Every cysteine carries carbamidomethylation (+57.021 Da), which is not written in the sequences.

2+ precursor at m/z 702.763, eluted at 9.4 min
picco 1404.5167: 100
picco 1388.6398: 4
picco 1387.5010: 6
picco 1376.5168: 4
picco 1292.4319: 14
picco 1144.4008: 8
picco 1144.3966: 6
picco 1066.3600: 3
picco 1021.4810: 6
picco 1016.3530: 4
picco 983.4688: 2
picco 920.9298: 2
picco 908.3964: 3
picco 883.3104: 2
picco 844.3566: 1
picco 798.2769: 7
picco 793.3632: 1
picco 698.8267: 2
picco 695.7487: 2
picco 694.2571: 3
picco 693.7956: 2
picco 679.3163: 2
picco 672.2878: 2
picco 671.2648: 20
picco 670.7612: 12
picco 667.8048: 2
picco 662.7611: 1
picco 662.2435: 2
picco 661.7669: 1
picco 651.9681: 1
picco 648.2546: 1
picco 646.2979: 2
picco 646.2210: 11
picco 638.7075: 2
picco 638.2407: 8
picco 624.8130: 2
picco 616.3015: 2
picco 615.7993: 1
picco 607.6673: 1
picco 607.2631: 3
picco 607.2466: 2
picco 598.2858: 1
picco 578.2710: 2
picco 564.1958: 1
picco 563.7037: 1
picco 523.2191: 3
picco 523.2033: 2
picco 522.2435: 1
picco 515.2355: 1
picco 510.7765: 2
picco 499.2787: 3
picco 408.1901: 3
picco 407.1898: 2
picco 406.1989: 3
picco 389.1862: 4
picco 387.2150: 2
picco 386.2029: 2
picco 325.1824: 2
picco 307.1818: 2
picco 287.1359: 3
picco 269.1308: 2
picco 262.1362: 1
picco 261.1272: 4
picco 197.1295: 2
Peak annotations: 408.1901: y(3), 523.2191: y(4), 638.2407: y(5), 798.2769: y(6), 1016.3530: y(7), 1144.4008: y(8), 646.2210: y(9)(2+), 261.1272: b(2), 389.1862: b(3), 607.2466: b(4), 563.7037: y(8)-H2O(2+), 564.1958: y(8)-NH3(2+), 197.1295: b(2)-CH4SO, 670.7612: parent-CH4SO(2+), 694.2571: parent-NH3(2+), 1404.5167: parent, 671.2648: parent-CH4SO(2+) 13C
Top candidate: LM[Oxidation]QW[Dioxidation]CDDCTK
Chance of being right: 0.90
Close rivals: none
Mods: oxidation on M2 and dioxidation on W4; Elemental formula: C55H85N15O22S3; Matched intensity: 63%; Backbone bonds with an ion: 7 of 9; Source protein: Pyruvate, phosphate dikinase (Amuc_1974, B2UNS1); Residues: 564-573; Taxon: Akkermansia muciniphila; Precursor neutral mass: 1403.511 Da; Order taken from the database: C8-K10

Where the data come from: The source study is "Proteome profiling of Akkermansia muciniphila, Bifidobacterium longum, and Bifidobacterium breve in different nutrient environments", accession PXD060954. Taxon: Akkermansia muciniphila ATCC BAA-835. Recorded for this sample: strain: ATCC BAA-835; treatment: monoculture; medium: BHI base medium; material: cell pellet; time: 24 h. The digesting enzyme was trypsin. Which instrument? timsTOF Pro.